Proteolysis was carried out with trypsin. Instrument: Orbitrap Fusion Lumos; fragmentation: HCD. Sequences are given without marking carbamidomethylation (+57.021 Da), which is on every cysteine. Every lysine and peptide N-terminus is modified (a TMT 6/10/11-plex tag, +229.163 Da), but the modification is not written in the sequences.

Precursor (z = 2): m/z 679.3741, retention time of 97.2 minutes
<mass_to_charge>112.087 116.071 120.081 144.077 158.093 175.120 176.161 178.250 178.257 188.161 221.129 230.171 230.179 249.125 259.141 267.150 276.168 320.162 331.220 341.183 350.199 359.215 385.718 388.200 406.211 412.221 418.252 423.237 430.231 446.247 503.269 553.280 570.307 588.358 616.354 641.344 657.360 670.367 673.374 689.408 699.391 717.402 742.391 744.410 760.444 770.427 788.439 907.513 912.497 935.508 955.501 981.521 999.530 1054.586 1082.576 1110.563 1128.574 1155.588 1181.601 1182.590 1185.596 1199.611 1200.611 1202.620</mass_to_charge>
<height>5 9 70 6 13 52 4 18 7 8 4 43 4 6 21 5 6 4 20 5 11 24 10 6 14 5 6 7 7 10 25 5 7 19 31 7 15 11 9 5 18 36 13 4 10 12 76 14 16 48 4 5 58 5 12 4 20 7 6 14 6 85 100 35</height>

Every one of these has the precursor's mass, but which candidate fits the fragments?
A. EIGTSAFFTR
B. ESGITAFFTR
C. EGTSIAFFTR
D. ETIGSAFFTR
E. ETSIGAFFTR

Chosen: B (ESGITAFFTR).

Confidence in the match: 99%
Peak labels:
- y1+, 175.120
- y2+, 276.168
- y3+, 423.237
- y4+, 570.307
- y5+, 641.344
- y6+, 742.391
- y8+, 912.497
- y9+, 999.530
- b1+, 359.215
- b2+, 446.247
- b3+, 503.269
- b4+, 616.354
- b5+, 717.402
- b6+, 788.439
- b7+, 935.508
- b8+, 1082.576
- y1-NH3+, 158.093
- y2-NH3+, 259.141
- y3-NH3+, 406.211
- y4-NH3+, 553.280
- y9-H2O+, 981.521
- b5-H2O+, 699.391
- b6-H2O+, 770.427
- a1+, 331.220
- a2+, 418.252
- a4+, 588.358
- a5+, 689.408
- a6+, 760.444
- a7+, 907.513
- a8+, 1054.586
- precursor-H2O++, 670.367
- internal FT-CO, 221.129
- internal FT, 249.125
- internal TAF, 320.162
- imm. R-NH3, 112.087
- imm. F, 120.081
- tag ion, 230.171